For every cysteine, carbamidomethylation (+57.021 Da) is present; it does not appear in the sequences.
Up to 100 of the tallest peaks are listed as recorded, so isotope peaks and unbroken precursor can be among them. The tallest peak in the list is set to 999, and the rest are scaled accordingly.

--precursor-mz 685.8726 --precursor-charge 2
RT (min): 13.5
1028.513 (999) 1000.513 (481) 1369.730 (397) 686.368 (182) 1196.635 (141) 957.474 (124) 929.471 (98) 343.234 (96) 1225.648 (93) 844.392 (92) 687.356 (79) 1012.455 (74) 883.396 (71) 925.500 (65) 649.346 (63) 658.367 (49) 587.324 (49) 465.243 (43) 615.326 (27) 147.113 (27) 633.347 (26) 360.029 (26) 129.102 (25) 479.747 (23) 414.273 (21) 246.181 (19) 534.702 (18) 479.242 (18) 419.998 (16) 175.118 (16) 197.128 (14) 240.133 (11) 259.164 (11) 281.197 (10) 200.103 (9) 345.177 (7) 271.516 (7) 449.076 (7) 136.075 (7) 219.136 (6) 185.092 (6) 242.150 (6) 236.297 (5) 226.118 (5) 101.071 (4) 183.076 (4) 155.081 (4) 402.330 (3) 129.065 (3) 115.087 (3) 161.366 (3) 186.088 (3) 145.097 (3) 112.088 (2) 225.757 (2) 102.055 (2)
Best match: SGSNLRDNLAPVK
Certainty: 99%
PTMs: none
Share of listed intensity explained: 56%
Cleavages seen: 6 of 12
Protein: Small ribosomal subunit protein uS3c (rps3, Q08365)
Residues: 264-276
Species: Chlamydomonas reinhardtii
Peak labels:
- imm R-NH3, 112.088
- y1-H2O+, 129.102
- y1+, 147.113
- internal-PV, 197.128
- y2+, 246.181
- y3+, 343.234
- y4+, 414.273
- b9++, 479.242
- a6+, 587.324
- b6+, 615.326
- y12-H2O++, 633.347
- b8+, 844.392
- b9+, 957.474
- a10+, 1000.513
- b10+, 1028.513

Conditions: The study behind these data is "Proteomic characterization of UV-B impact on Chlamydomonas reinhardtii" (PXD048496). Taxonomy: Chlamydomonas reinhardtii. Sample details: material: cells, membrane-enriched pellet; treatment: control (UV-B blocked); time: 16 h; medium: High Salt Medium. The proteins had been digested by trypsin. MS/MS acquired on Q Exactive HF.